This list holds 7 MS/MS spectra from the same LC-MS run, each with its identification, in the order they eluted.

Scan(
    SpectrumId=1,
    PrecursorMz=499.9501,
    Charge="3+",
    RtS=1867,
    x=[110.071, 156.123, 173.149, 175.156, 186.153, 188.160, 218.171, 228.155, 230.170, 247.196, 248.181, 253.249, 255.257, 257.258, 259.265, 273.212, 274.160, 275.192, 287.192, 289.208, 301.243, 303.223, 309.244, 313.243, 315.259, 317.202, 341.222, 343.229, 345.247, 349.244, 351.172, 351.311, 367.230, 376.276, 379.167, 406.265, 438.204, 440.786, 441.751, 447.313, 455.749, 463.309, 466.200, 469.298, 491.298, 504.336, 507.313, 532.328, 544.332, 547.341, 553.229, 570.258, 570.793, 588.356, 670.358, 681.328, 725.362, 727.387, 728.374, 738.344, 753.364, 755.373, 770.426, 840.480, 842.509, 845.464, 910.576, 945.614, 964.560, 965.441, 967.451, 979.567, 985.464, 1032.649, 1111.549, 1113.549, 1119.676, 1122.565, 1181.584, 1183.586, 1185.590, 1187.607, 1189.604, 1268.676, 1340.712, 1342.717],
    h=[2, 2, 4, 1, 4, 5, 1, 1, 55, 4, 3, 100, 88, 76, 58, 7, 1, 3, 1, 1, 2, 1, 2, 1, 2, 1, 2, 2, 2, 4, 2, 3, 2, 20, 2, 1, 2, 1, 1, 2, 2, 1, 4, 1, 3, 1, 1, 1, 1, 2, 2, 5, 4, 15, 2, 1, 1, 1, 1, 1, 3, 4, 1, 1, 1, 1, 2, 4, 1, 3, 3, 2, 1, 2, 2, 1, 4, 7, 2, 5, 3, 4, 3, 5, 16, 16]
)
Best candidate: [+229.1629]-C[+45.9877]SSK[+229.1629]PDK[+229.1629]
Confidence: 0.90
Interpreted peaks: y1 = 376.276, y2 = 491.298, y3 = 588.356, y4 = 945.614, y5 = 1032.649, y6 = 1119.676, b1 = 379.167, b2 = 466.200, b3 = 553.229, b4^2+ = 455.749, b6 = 1122.565, a1 = 351.172, a2 = 438.204, cleaved tag = 230.170

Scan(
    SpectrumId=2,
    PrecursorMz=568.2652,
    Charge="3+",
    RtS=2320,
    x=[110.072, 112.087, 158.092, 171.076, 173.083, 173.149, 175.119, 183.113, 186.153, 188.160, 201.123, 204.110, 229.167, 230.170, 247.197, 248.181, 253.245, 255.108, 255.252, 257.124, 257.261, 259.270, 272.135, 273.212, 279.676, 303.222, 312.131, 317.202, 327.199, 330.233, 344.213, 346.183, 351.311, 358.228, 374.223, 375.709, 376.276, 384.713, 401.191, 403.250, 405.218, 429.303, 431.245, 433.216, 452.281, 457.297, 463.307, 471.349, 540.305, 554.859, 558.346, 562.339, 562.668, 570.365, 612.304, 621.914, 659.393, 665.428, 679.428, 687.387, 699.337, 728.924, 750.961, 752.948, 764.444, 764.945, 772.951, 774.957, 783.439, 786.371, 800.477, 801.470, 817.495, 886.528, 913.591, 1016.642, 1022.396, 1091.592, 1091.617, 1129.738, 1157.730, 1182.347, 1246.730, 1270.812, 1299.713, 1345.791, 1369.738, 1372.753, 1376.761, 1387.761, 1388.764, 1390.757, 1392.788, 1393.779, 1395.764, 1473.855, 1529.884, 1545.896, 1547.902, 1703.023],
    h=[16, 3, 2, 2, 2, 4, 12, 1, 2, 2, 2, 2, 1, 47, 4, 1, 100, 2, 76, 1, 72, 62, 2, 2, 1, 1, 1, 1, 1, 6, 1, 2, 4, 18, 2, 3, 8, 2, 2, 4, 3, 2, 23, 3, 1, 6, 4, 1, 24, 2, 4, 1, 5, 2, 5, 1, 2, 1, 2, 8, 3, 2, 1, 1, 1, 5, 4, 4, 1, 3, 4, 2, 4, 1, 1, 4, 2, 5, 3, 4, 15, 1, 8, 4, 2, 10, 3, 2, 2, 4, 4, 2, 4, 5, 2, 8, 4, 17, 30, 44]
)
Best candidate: [+229.1629]-SGGHLSC[+45.9877]SSC[+45.9877]SK[+229.1629]
Confidence: 0.90
Interpreted peaks: y1 = 376.276, y2 = 463.307, y3 = 612.304, y4 = 699.337, y5 = 786.371, y7 = 1022.396, b1 = 317.202, b2 = 374.223, b3 = 431.245, b6^2+ = 384.713, b6-H2O^2+ = 375.709, a3 = 403.250, immonium H = 110.072, cleaved tag = 230.170
Further peaks fit a co-eluting peptide: (tmt)-QVTELK(tmt)LSGNR [z=3] - y1 = 175.119, y3 = 346.183, y4 = 433.216, b2 = 457.297, b3 = 558.346, b4 = 687.387, y7 = 1016.642, b6 = 1157.730, y9 = 1246.730, b7 = 1270.812, y10 = 1345.791

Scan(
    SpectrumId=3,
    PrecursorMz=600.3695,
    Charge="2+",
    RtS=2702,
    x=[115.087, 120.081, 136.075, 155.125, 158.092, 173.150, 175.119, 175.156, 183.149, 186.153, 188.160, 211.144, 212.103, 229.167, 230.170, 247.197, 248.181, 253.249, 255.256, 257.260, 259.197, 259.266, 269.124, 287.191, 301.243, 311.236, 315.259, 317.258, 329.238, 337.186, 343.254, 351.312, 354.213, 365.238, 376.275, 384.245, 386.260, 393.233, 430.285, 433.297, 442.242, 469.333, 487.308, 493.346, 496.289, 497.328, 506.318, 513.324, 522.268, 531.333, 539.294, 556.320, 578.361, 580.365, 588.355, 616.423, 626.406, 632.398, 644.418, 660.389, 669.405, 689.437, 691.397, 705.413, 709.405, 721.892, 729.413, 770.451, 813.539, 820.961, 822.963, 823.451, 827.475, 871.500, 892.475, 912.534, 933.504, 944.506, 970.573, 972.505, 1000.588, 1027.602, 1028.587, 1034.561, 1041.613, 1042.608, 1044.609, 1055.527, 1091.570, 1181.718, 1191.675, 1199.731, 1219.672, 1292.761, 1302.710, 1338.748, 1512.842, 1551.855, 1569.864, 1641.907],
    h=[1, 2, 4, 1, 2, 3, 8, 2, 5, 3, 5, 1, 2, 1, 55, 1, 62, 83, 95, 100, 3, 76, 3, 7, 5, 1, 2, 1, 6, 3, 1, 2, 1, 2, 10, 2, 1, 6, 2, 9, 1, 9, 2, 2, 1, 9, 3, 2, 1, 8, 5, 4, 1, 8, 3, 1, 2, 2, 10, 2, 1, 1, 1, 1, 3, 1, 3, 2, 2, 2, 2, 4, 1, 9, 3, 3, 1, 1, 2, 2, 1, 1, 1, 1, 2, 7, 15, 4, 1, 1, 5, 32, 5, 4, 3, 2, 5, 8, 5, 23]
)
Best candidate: (tmt)-VTTLPNGLR
Confidence: 0.90
Mods: a TMT 6/10/11-plex tag on the N-terminus
Theoretical neutral mass: 1198.7237 Da
Bonds covered: 6 of 8
Interpreted peaks: y1 = 175.119, y5 = 556.320, y6 = 669.405, y7 = 770.451, y8 = 871.500, b1 = 329.238, b2 = 430.285, b3 = 531.333, b4 = 644.418, b7 = 912.534, y1-NH3 = 158.092, y4-NH3 = 442.242, y5-NH3 = 539.294, b3-H2O = 513.324, b4-H2O = 626.406, a1 = 301.243, a4 = 616.423, precursor = 1199.731, cleaved tag = 230.170

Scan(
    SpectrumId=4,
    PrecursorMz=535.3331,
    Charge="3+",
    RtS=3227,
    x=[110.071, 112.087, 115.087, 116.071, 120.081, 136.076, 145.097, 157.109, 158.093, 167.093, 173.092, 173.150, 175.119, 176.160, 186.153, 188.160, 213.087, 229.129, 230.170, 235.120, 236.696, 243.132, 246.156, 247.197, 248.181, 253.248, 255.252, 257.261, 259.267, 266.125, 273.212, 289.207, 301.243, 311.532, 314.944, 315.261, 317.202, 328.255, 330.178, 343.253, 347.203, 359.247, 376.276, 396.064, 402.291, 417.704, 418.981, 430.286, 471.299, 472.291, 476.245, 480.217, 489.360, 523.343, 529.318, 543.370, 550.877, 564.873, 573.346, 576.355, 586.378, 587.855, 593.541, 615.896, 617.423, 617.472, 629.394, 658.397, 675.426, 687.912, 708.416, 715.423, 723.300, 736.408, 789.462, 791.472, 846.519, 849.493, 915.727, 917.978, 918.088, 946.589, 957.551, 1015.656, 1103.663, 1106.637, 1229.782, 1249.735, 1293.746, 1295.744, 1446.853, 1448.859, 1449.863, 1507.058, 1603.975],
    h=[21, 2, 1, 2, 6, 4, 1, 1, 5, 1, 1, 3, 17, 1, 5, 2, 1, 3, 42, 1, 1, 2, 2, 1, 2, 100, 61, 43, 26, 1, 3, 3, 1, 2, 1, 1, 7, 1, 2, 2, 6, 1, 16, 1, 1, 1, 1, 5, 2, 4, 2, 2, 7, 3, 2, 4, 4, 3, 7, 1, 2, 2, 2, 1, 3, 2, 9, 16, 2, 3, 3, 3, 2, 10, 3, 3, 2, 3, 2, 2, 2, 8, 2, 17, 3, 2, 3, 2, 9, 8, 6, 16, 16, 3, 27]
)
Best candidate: (tmt)-SLLDK(tmt)IETAR
Confidence: 0.99
Mods: a TMT 6/10/11-plex tag on the N-terminus and a TMT 6/10/11-plex tag on K5
Theoretical neutral mass: 1602.9711 Da
Bonds covered: 9 of 9
Interpreted peaks: y1 = 175.119, y2 = 246.156, y3 = 347.203, y4 = 476.245, y6 = 946.589, y8^2+ = 587.855, b1 = 317.202, b2 = 430.286, b3 = 543.370, b4 = 658.397, b5 = 1015.656, b6^2+ = 564.873, b7^2+ = 629.394, y1-H2O = 157.109, y1-NH3 = 158.093, y2-NH3 = 229.129, y3-NH3 = 330.178, a1 = 289.207, a2 = 402.291, precursor = 1603.975, immonium R-NH3 = 112.087, cleaved tag = 230.170

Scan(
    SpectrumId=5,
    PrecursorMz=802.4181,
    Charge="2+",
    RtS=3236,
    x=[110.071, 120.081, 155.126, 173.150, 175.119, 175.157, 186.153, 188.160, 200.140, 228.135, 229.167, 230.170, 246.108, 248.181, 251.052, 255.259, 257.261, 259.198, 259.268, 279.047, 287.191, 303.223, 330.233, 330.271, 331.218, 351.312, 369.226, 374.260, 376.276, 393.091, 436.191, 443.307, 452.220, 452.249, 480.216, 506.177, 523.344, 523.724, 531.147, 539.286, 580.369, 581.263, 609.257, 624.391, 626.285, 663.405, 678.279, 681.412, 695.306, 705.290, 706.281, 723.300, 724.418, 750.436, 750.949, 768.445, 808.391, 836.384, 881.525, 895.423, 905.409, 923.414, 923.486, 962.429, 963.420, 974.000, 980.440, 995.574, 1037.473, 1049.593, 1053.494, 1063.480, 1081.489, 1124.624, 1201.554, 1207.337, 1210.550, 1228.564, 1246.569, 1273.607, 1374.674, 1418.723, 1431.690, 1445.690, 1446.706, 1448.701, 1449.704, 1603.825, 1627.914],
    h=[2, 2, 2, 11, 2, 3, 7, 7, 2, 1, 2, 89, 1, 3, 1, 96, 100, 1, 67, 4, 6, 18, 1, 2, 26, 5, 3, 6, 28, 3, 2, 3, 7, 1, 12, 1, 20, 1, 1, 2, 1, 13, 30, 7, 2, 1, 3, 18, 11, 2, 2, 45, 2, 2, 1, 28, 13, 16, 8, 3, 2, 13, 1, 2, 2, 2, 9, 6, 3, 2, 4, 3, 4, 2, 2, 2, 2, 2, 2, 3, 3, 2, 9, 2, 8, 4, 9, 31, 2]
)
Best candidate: [+229.1629]-TC[+45.9877]ENLSGTFK[+229.1629]
Confidence: 0.90
Interpreted peaks: y1 = 376.276, y2 = 523.344, y3 = 624.391, y4 = 681.412, y5 = 768.445, y6 = 881.525, y7 = 995.574, y8 = 1124.624, y9 = 1273.607, b1 = 331.218, b2 = 480.216, b3 = 609.257, b4 = 723.300, b5 = 836.384, b6 = 923.414, b7 = 980.440, b8 = 1081.489, b9 = 1228.564, y4-H2O = 663.405, y5-H2O = 750.436, b4-H2O = 705.290, b6-H2O = 905.409, b7-H2O = 962.429, b7-NH3 = 963.420, b8-H2O = 1063.480, b9-H2O = 1210.550, a1 = 303.223, a2 = 452.220, a3 = 581.263, a4 = 695.306, a5 = 808.391, a6 = 895.423, a8 = 1053.494, precursor = 1603.825, int SGT = 246.108, int C[+45.9877]EN = 393.091, int C[+45.9877]ENL = 506.177, immonium F = 120.081, cleaved tag = 230.170

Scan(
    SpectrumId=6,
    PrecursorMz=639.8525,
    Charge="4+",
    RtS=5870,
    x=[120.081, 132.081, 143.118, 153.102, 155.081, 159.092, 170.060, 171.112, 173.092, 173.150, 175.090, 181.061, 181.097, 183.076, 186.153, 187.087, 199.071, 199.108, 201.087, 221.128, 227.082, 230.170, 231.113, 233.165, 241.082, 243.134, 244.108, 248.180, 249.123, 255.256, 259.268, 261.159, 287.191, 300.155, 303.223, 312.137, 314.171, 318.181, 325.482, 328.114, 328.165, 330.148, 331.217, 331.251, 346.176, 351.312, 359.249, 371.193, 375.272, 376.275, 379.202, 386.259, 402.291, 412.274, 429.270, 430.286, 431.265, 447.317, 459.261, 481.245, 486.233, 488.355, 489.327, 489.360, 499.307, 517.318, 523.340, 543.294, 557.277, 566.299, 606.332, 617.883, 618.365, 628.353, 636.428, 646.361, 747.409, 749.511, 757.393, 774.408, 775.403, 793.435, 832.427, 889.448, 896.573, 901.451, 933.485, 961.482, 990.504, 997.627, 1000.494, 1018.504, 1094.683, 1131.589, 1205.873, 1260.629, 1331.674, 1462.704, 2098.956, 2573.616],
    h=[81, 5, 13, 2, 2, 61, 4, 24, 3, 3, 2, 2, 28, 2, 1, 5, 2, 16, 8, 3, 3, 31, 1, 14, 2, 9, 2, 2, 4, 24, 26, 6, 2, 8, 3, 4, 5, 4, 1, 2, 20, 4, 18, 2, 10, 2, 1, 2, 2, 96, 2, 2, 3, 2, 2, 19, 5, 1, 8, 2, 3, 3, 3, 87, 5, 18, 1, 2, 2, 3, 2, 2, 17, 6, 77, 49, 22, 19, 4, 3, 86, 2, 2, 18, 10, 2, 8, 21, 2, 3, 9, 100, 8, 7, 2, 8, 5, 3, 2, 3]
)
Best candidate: (tmt)-TVSEEWGIEAMPTFLFLK(tmt)
Confidence: 0.99
Mods: a TMT 6/10/11-plex tag on the N-terminus and a TMT 6/10/11-plex tag on K18
Theoretical neutral mass: 2555.3751 Da
Bonds covered: 17 of 17
Interpreted peaks: y1 = 376.275, y2 = 489.360, y3 = 636.428, y4 = 749.511, y5 = 896.573, y6 = 997.627, y7 = 1094.683, b1 = 331.217, b2 = 430.286, b3 = 517.318, b4 = 646.361, b5 = 775.403, b6 = 961.482, b7 = 1018.504, b8 = 1131.589, b9 = 1260.629, b10 = 1331.674, b11 = 1462.704, y1-NH3 = 359.249, b2-H2O = 412.274, b3-H2O = 499.307, b4-H2O = 628.353, b5-H2O = 757.393, b7-H2O = 1000.494, a1 = 303.223, a2 = 402.291, a3 = 489.327, a4 = 618.365, a5 = 747.409, a6 = 933.485, a7 = 990.504, int GI-CO = 143.118, int GI = 171.112, int EA-CO = 173.092, int PT-H2O = 181.097, int EA-H2O = 183.076, int PT = 199.108, int EA = 201.087, int TF-CO = 221.128, int TF-H2O = 231.113, int FL-CO = 233.165, int IE = 243.134, int WG = 244.108, int TF = 249.123, int FL = 261.159, int GIE = 300.155, int MPT-H2O = 312.137, int IEA = 314.171, int PTF-H2O = 328.165, int MPT = 330.148, int PTF = 346.176, int GIEA = 371.193, int PTFL = 459.261, int EWGI = 486.233, int PTFLF = 606.332, immonium F = 120.081, immonium W = 159.092, cleaved tag = 230.170

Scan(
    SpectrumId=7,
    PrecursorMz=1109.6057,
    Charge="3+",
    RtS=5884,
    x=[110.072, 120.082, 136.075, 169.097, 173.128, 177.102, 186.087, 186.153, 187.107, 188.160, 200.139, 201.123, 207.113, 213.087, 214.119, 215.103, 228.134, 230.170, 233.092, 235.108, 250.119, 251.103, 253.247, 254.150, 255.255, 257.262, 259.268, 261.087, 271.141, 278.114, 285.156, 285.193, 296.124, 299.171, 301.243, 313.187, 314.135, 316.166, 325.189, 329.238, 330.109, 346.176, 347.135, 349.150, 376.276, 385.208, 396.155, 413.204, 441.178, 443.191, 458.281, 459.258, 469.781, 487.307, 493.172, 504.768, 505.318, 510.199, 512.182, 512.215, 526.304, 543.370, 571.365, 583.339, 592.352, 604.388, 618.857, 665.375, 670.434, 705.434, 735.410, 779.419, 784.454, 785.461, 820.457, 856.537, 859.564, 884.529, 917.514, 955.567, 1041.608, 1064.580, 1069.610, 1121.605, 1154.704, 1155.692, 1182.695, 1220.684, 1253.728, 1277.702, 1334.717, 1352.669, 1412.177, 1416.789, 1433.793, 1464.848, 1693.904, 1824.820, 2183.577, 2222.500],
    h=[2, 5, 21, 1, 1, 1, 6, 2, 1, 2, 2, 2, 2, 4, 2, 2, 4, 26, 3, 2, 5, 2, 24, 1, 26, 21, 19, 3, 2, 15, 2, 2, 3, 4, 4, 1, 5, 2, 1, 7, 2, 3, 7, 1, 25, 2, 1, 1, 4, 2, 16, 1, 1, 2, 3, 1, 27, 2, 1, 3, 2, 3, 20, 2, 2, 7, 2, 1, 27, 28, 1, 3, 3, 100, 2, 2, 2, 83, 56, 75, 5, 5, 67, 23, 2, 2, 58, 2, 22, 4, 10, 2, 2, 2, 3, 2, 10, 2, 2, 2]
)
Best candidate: (tmt)-VELVDVANLAYNYSIVGGVGFPDTVEK(tmt)
Confidence: 0.99
Mods: a TMT 6/10/11-plex tag on the N-terminus and a TMT 6/10/11-plex tag on K27
Theoretical neutral mass: 3325.7852 Da
Bonds covered: 23 of 26
Interpreted peaks: y1 = 376.276, y2 = 505.318, y3 = 604.388, y4 = 705.434, y5 = 820.457, y6 = 917.514, y6^2+ = 459.258, y7 = 1064.580, y8 = 1121.605, y10 = 1277.702, y11 = 1334.717, y12 = 1433.793, b1 = 329.238, b2 = 458.281, b3 = 571.365, b4 = 670.434, b5 = 785.461, b6 = 884.529, b7 = 955.567, b8 = 1069.610, b9 = 1182.695, b10 = 1253.728, b11 = 1416.789, b13 = 1693.904, y2-H2O = 487.307, a1 = 301.243, a3 = 543.370, a6 = 856.537, a8 = 1041.608, a9 = 1154.704, int SI-CO = 173.128, int AN = 186.087, int VD-CO = 187.107, int NL-CO = 200.139, int SI = 201.123, int AY-CO = 207.113, int PD = 213.087, int VGG = 214.119, int VD = 215.103, int NL = 228.134, int YS-H2O = 233.092, int AY = 235.108, int YN-CO = 250.119, int YS = 251.103, int GGVG = 271.141, int YN = 278.114, int VAN = 285.156, int PDT-H2O = 296.124, int ANL = 299.171, int VGGV = 313.187, int PDT = 314.135, int AYN = 349.150, int VDVA = 385.208, int PDTV = 413.204, int YNY = 441.178, int AYNY = 512.215, immonium F = 120.082, immonium Y = 136.075, cleaved tag = 230.170

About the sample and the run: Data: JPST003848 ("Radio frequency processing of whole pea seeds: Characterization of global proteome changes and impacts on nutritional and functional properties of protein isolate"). The biological source of the sample is Lathyrus oleraceus subsp. oleraceus. Experimental condition: material: seed protein isolate. enzyme=trypsin. Data were collected on Q Exactive.